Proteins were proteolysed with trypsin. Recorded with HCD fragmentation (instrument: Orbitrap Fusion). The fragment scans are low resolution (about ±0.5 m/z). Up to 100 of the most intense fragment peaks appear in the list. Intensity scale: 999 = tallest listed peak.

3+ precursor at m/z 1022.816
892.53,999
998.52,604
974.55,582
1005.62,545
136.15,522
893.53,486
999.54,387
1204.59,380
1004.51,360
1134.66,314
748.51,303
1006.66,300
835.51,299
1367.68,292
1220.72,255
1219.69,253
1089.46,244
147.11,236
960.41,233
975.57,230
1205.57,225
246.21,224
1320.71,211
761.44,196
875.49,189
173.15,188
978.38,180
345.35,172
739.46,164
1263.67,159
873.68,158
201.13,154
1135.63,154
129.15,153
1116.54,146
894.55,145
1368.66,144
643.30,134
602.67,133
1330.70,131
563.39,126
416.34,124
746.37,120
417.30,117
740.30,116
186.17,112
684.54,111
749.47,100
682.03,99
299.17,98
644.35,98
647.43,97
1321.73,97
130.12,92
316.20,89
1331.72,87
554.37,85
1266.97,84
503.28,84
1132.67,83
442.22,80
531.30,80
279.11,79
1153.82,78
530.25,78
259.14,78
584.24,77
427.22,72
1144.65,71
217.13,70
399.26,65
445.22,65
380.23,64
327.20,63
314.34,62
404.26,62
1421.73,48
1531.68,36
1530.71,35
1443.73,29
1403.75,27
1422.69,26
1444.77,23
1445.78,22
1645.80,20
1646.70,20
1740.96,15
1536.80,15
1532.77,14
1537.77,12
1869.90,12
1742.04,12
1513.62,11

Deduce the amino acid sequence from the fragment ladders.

Precursor: m/z 1022.816; charge: 3+; neutral mass: 3065.426 Da.

With water plus a proton (19.018) as the starting point, the y ladder from the C-terminus reads:
y1 147.11: +128.09 = K/Q
y2 246.21: +99.10 = V
y3 345.35: +99.14 = V
y4 416.34: +70.99 = A
y5 563.39: +147.05 = F
y7 748.51: +185.12 = a gap consistent with A + N, or G + K/Q
y8 835.51: +87.00 = S
y9 892.53: +57.02 = G
y10 1005.62: +113.09 = L/I
y11 1134.66: +129.04 = E
y12 1263.67: +129.01 = E
y13 1320.71: +57.04 = G
y14 1421.73: +101.02 = T
y15 1536.80: +115.07 = D
Last y -> MH+ (whole peptide): 1529.63 = an unread stretch

b series from the N-terminal end, starting value H+ (1.007):
b2 201.13: +200.12 = a gap consistent with A + E, or C + P, or L/I + S, or T + V
b ion 761.44: +560.31 = an unread stretch
b ion 875.49: +114.05 = N
b ion 974.55: +99.06 = V
b ion 1089.46: +114.91 = D
b ion 1204.59: +115.13 = D
b ion 1367.68: +163.09 = Y
b ion 1530.71: +163.03 = Y
b ion 1645.80: +115.09 = D

These singly charged ions give only part of the sequence: <200.12><560.31>NVDDYYDTGEELGS<185.12>FAVV(K/Q). L stands for leucine or isoleucine, which have the same mass.

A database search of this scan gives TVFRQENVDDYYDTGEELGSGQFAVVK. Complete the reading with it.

200.12: TV, 200.116 by calculation
560.31: FRQE, 560.271 by calculation
185.12: GQ, 185.080 by calculation
Its calculated mass is 3065.425 Da, and the precursor gives 3065.426.

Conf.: firm
Peaks accounted for: y9 = 892.53 | b8 = 974.55 | y10 = 1005.62 | imm. Y = 136.15 | y9 M+1 = 893.53 | b10 = 1204.59 | y11 = 1134.66 | y7 = 748.51 | y10 M+1 = 1006.66 | y8 = 835.51 | b11 = 1367.68 | b9 = 1089.46 | y1 = 147.11 | b8 M+1 = 975.57 | b10 M+1 = 1205.57 | y2 = 246.21 | y13 = 1320.71 | b6 = 761.44 | b7 = 875.49 | a2 or y3 2+ = 173.15 | y3 = 345.35 | y12 = 1263.67 | b2 = 201.13 | y11 M+1 = 1135.63 | y1-H2O = 129.15 | b19 2+ = 1116.54 | b11 M+1 = 1368.66 | y5 = 563.39 | y4 = 416.34 | b11 2+ = 684.54 | y7 M+1 = 749.47 | y13 M+1 = 1321.73 | y10 2+ = 503.28 | y21 2+ = 1153.82 | y21-H2O 2+ = 1144.65 | y4-NH3 = 399.26 | y3-H2O = 327.20 | y14 = 1421.73 | b12 M+1 = 1531.68 | b12 = 1530.71 | y14-H2O = 1403.75 | y14 M+1 = 1422.69 | b13 = 1645.80 | b13 M+1 = 1646.70 | y15 = 1536.80 | y15 M+1 = 1537.77